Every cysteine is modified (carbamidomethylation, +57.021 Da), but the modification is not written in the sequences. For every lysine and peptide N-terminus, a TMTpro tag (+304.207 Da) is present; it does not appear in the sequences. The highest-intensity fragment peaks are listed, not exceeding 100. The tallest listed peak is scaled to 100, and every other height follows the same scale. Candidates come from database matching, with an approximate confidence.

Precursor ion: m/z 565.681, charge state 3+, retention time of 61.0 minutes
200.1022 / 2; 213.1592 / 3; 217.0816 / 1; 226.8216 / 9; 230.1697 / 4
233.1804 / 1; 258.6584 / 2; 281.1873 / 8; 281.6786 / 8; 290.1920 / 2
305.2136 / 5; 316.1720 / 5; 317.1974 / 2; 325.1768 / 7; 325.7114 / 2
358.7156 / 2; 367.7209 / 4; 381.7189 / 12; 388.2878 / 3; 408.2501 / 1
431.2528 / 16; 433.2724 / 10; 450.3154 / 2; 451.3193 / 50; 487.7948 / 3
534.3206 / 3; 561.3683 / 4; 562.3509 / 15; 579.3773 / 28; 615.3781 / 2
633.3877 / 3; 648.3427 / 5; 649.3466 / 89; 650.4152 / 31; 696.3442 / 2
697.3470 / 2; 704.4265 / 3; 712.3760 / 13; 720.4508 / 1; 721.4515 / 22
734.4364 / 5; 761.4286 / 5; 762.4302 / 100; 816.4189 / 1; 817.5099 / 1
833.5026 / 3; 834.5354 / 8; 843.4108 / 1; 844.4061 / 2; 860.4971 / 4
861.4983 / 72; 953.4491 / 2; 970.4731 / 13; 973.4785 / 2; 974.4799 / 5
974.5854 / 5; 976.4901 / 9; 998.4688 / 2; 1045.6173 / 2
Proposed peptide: QTDIVLAAQK (prob. 99%)
PTMs: only the fixed ones | From protein: Lon protease (lon, Q6MH16) | Residues: 45-54 | Order not shown by the fragments: none
Assigned peaks: {"AQ internal": 200.1022, "IV internal": 213.1592, "TD internal": 217.0816, "y2-NH3++": 281.6786, "y2++": 290.1920, "whole tag": 305.2136, "y3-NH3++": 317.1974, "y3++": 325.7114, "b1": 433.2724, "y1": 451.3193, "b2": 534.3206, "y2-H2O": 561.3683, "y2-NH3": 562.3509, "y2": 579.3773, "y3-NH3": 633.3877, "b3": 649.3466, "y3": 650.4152, "y4-NH3": 704.4265, "y4": 721.4515, "a4": 734.4364, "b4": 762.4302, "y5-NH3": 817.5099, "a5": 833.5026, "y5": 834.5354, "b5": 861.4983, "b6": 974.5854, "b7": 1045.6173}

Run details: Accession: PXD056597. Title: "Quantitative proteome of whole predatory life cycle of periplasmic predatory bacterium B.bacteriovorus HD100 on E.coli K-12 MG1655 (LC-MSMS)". The sample under study is from Bdellovibrio bacteriovorus HD100. Sample details: strain: HD100 and K-12 MG1655; material: cell pellet; genotype: wild type; medium: Ca/HEPES buffer. The digesting enzyme was trypsin. Mass spectrometer used: Orbitrap Fusion Lumos.